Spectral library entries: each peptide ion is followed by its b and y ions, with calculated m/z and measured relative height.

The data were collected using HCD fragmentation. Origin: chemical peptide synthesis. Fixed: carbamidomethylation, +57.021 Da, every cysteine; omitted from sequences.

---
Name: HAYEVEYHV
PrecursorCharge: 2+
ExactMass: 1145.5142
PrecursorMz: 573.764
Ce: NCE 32
MZ: [209.103, 255.145, 365.164, 372.167, 418.208, 501.209, 515.225, 547.251, 600.278, 646.320, 729.320, 775.362, 892.384, 938.425, 1009.463]
intensity: [100, 86, 1, 15, 27, 27, 17, 11, 20, 10, 50, 8, 48, 28, 20]
annotation: ["b2", "y2", "b6 2+", "b3", "y3", "b4", "b8 2+", "y4", "b5", "y5", "b6", "y6", "b7", "y7", "y8"]

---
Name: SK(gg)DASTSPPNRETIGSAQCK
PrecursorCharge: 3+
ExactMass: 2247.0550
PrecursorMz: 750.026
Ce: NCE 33
MZ: [147.113, 307.143, 330.177, 435.202, 445.204, 506.239, 516.241, 593.271, 650.293, 680.836, 729.362, 763.377, 772.878, 823.402, 864.424, 866.918, 902.436, 959.950, 1360.664, 1457.717]
intensity: [6, 28, 11, 4, 12, 5, 7, 4, 14, 5, 64, 6, 25, 22, 4, 48, 50, 100, 4, 5]
annotation: ["y1", "y2", "b2", "y3", "b3", "y4", "b4", "y5", "y6", "y12 2+", "y13 2+", "y7", "y14 2+", "y15 2+", "y8", "y16 2+", "y17 2+", "y18 2+", "y12", "y13"]

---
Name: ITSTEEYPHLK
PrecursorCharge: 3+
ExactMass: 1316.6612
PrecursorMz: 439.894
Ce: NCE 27
MZ: [147.113, 215.139, 247.658, 260.197, 329.190, 397.256, 458.232, 494.309, 508.756, 552.272, 602.796, 657.372, 661.304, 786.414, 915.457, 1016.505, 1058.479, 1103.537]
intensity: [13, 34, 10, 15, 5, 19, 8, 100, 30, 32, 24, 45, 3, 54, 62, 35, 1, 4]
annotation: ["y1", "b2", "y4 2+", "y2", "y5 2+", "y3", "y7 2+", "y4", "y8 2+", "y9 2+", "y10 2+", "y5", "b6", "y6", "y7", "y8", "b9", "y9"]